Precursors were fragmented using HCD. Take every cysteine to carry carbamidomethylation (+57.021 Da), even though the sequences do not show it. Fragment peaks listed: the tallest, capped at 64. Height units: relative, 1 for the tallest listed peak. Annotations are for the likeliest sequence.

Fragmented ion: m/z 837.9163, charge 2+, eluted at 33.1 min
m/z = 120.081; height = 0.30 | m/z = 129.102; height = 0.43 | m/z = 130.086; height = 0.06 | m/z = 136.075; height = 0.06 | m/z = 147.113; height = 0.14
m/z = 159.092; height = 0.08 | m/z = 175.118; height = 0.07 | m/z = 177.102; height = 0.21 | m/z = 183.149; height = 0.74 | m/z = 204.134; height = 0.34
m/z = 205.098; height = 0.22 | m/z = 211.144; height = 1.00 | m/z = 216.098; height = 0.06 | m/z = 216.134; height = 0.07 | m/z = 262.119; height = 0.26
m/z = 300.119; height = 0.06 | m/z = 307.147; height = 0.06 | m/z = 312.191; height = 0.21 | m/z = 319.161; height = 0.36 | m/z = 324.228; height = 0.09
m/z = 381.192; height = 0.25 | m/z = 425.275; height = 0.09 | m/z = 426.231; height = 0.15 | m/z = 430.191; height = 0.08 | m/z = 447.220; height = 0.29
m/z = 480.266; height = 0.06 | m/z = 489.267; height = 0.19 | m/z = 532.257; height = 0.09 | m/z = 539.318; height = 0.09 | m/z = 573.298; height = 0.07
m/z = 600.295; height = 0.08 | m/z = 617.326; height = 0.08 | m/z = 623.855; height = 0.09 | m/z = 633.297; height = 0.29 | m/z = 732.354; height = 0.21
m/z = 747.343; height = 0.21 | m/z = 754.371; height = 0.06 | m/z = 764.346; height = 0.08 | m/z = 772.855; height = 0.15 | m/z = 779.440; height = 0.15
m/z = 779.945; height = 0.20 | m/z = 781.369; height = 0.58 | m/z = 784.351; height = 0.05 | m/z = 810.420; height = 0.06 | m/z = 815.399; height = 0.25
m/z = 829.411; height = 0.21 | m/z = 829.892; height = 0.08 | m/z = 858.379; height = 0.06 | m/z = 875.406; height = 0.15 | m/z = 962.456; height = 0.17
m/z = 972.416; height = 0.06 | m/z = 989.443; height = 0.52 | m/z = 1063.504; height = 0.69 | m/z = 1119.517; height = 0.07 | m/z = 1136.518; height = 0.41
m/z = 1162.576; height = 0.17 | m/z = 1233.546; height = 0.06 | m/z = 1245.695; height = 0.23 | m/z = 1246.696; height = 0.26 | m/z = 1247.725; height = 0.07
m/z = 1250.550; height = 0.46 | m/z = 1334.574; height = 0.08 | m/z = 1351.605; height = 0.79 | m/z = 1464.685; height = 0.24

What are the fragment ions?
y1 +K at 147.11, y2 +G at 204.13, y3 +D at 319.16, y4 +Q at 447.22, y5 +W at 633.30, y6 +N at 747.34, y7 +Q at 875.41, y8 +N at 989.44, y9 +F at 1136.52, y10 +N at 1250.55, y11 +T at 1351.61, y12 +I at 1464.69, y13++ +P at 781.37, b2 +LP at 211.14, b3 +I at 324.23, b4 +T at 425.28, b5 +N at 539.32, y1-H2O at 129.10, y1-NH3 at 130.09, y4-NH3 at 430.19, y7-NH3 at 858.38, y8-NH3 at 972.42, y11-NH3 at 1334.57, y13-NH3++ at 772.86, a2 at 183.15, p-NH3++ at 829.41, int(TN) at 216.10, int(NF) at 262.12, int(PIT) at 312.19, Imm-F at 120.08, Imm-W at 159.09

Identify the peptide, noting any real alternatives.
LPITNFNQNWQDGK 99%

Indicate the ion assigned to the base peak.
The ion b2 gives the peak at m/z 211.144; it corresponds to the first 2 residues (LP), charge 1+.

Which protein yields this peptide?
Filamin-B (FLNB, O75369), residues 156 to 169.

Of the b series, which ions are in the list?
b2, b3, b4 and b5.

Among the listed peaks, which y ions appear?
y1, y2, y3, y4, y5, y6, y7, y8, y9, y10, y11, y12 and y13.